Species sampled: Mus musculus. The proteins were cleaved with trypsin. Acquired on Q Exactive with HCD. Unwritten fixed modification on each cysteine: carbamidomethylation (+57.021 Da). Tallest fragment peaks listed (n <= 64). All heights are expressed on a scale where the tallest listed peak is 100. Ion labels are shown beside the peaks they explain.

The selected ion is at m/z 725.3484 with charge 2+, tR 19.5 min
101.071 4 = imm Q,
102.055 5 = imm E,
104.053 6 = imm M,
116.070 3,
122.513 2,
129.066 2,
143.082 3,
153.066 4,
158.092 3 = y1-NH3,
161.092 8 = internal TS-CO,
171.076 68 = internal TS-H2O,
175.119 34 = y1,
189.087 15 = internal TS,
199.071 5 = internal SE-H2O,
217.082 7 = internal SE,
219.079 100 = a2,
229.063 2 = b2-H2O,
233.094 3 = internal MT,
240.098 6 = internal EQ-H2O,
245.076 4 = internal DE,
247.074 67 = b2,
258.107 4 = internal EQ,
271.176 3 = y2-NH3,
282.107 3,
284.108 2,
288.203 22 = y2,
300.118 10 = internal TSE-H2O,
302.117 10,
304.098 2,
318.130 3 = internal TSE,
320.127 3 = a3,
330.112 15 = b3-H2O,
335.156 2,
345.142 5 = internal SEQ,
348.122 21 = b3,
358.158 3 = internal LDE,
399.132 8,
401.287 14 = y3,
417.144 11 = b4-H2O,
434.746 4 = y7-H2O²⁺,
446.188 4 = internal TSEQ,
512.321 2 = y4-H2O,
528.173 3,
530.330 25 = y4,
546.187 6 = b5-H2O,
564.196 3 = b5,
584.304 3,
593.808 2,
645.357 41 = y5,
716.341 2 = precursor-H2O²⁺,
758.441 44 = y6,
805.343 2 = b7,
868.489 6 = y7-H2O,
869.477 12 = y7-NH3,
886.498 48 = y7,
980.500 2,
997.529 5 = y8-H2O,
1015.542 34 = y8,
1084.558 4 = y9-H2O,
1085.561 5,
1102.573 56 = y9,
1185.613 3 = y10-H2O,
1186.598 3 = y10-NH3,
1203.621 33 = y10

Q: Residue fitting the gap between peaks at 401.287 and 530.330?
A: A residue mass of 129.043, that of glutamate (E), matches the observed gap of 129.043.

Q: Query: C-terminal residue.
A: Arginine (R).

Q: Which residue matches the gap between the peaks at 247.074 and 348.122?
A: The distance between the peaks is 101.048, which fits the residue mass of threonine (T), 101.048.

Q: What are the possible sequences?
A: DMTSEQLDEILR
Assignment confidence: 99%